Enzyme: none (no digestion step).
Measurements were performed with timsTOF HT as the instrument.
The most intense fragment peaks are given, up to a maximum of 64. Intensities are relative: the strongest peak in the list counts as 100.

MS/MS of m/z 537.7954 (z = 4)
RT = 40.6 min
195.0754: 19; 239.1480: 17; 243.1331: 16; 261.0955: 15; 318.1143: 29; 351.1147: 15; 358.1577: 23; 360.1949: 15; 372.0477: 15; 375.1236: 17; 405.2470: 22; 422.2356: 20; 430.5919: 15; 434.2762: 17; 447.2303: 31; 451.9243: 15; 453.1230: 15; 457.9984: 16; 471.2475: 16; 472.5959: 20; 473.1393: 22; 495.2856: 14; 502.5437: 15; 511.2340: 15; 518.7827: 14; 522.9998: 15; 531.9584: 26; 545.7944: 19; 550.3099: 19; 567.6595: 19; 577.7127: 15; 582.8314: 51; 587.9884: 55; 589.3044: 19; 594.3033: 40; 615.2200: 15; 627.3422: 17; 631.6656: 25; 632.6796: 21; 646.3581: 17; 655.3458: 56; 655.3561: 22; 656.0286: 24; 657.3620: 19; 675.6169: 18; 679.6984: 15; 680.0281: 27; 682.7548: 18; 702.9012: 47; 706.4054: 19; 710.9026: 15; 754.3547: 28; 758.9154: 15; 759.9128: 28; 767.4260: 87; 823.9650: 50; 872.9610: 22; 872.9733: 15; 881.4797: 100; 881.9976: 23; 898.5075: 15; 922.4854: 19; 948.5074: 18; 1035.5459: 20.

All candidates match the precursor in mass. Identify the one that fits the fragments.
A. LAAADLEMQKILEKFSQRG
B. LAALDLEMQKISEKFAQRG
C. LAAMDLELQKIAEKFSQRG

Option C.

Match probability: 99%
Matched peaks: 881.4797 -> y15²⁺ | 767.4260 -> y13²⁺ | 655.3458 -> y17³⁺ | 587.9884 -> y15³⁺ | 823.9650 -> y14²⁺ | 702.9012 -> y12²⁺ | 594.3033 -> y5 | 447.2303 -> y4 | 318.1143 -> internal-AMD | 631.6656 -> y16³⁺ | 358.1577 -> internal-DLE | 872.9610 -> y15-NH3²⁺ | 1035.5459 -> y9 | 922.4854 -> y8 | 646.3581 -> y11²⁺ | 471.2475 -> internal-DLEL | 360.1949 -> y3 | 758.9154 -> y13-NH3²⁺